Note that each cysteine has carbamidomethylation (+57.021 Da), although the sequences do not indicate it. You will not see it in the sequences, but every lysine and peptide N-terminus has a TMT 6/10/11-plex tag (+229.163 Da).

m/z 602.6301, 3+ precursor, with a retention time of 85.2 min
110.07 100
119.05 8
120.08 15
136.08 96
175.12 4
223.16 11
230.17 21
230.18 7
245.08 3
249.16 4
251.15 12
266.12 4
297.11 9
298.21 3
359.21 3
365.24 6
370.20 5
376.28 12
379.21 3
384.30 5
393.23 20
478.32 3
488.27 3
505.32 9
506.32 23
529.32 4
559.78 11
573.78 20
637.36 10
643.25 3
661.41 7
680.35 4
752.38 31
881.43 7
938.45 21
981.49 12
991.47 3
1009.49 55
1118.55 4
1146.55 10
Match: YLMDEGAHLHIYD
Certainty: 0.99
Calculated mass: 1804.8657 Da | Precursor error: +1.5 ppm | Matched intensity: 82% | Bond coverage: 9 of 12 | Protein's organism: Homo sapiens | Neutral mass: 1804.868 Da | Termini: one end was not made by the enzyme | Order not fixed by the main ion series: L9-I11, Y12-D13
Assignments: 110.07 (imm H), 136.08 (imm Y), 223.16 (int HL-CO), 230.17 (intact tag), 245.08 (int DE), 251.15 (int HL), 266.12 (int GAH), 297.11 (y2), 365.24 (a1), 379.21 (int GAHL), 393.23 (b1), 478.32 (a2), 506.32 (b2), 573.78 (b8 2+), 637.36 (b3), 752.38 (b4), 881.43 (b5), 938.45 (b6), 981.49 (a7), 991.47 (b7-H2O), 1009.49 (b7), 1118.55 (a8), 1146.55 (b8)

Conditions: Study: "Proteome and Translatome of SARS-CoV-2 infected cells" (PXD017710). The material is from Homo sapiens. Recorded for this sample: run type: fraction series; material: cells; fraction: 2. The protease here was trypsin. Note that the data were acquired on Q Exactive HF with HCD fragmentation.